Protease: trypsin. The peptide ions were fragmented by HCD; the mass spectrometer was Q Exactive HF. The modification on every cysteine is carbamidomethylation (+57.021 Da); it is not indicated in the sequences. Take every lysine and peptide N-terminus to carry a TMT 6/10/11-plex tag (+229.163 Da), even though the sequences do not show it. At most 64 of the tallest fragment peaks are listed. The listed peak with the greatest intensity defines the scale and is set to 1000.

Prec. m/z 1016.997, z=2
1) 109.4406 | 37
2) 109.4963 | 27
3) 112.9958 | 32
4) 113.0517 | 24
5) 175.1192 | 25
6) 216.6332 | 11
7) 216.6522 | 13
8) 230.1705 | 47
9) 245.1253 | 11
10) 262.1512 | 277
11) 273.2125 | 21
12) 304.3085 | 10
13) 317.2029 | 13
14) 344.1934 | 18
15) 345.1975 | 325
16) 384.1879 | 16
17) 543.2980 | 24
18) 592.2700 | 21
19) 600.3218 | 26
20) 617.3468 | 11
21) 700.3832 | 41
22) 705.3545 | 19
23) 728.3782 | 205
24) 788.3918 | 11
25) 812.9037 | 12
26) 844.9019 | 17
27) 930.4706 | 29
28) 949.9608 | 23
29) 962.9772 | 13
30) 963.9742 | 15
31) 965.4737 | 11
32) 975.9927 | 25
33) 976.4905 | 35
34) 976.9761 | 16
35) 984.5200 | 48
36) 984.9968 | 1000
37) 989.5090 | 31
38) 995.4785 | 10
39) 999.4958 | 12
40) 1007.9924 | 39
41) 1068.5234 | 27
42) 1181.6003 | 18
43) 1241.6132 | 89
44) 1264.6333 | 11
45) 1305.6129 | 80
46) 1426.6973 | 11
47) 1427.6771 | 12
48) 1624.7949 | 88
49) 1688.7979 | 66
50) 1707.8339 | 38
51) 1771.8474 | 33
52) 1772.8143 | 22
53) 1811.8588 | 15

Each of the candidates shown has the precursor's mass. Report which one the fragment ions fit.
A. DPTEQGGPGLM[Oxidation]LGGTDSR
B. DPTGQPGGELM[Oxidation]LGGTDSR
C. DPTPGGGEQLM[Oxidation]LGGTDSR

Choice B (DPTGQPGGELM[Oxidation]LGGTDSR). Matched b and y ion counts: 12 for A, 15 for B and 12 for C.

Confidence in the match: 99%
Explained peaks: y1 at 175.1192, intact tag at 230.1705, y2-NH3 at 245.1253, y2 at 262.1512, a1 at 317.2029, b1 at 345.1975, PTGQ internal at 384.1879, b3 at 543.2980, y6 at 592.2700, b4 at 600.3218, a5 at 700.3832, y7 at 705.3545, b5 at 728.3782, y8-CH4SO at 788.3918, y17-CH4SO++ at 812.9037, y17++ at 844.9019, y9 at 965.4737, precursor-CH4SO++ at 984.9968, precursor-H2O++ at 1007.9924, b9 at 1068.5234, b10 at 1181.6003, y13-CH4SO at 1241.6132, b11-CH4SO at 1264.6333, y13 at 1305.6129, y15-CH4SO at 1426.6973, y17-CH4SO at 1624.7949, y17 at 1688.7979, b16-CH4SO at 1707.8339, b16 at 1771.8474